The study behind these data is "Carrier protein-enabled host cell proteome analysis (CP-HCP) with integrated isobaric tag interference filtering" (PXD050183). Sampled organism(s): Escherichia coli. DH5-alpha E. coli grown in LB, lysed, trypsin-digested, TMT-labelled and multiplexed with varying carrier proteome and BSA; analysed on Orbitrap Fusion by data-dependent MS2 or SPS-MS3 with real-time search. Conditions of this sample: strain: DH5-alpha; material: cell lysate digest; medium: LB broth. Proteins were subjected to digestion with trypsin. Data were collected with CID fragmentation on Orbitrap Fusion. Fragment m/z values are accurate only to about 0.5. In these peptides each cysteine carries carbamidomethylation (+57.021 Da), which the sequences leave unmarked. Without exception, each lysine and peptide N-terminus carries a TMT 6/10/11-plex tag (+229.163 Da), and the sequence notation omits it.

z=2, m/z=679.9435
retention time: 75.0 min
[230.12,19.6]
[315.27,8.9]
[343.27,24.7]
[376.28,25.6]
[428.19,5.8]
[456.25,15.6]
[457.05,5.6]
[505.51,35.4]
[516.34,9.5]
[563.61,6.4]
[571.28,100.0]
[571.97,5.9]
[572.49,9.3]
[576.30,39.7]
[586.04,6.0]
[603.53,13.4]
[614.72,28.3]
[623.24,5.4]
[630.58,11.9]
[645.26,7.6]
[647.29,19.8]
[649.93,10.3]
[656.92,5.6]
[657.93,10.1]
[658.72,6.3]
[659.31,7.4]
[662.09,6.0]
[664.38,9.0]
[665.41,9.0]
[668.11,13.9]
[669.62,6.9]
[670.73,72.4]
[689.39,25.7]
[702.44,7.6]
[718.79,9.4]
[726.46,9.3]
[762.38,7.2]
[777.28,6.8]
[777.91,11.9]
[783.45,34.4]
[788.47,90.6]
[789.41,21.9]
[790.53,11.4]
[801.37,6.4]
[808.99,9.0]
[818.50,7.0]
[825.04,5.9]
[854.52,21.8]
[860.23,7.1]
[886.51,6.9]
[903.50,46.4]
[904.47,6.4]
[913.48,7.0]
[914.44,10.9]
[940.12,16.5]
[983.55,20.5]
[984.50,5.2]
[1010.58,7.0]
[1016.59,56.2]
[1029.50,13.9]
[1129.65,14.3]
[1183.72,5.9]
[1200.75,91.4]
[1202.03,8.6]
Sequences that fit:
1. LIDVIAEK (confidence 99%)
Elemental formula: C57[13C]8H113N11[15N]2O17 | Monoisotopic mass: 1357.8586 Da | Mass error: +10.1 ppm | Explained intensity: 54% | Bond coverage: 7 of 7 | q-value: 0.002 | Protein's organism: Escherichia coli | Order not fixed by the main ion series: none
Fragment annotation:
315.27: a1
343.27: b1
376.28: y1
428.19: a2
456.25: b2
571.28: b3
576.30: y3
670.73: p-H2O++
689.39: y4
783.45: b5
788.47: y5
789.41: y5 iso1
854.52: b6
886.51: y6-NH3
903.50: y6
904.47: y6 iso1
983.55: b7
984.50: b7 iso1
1016.59: y7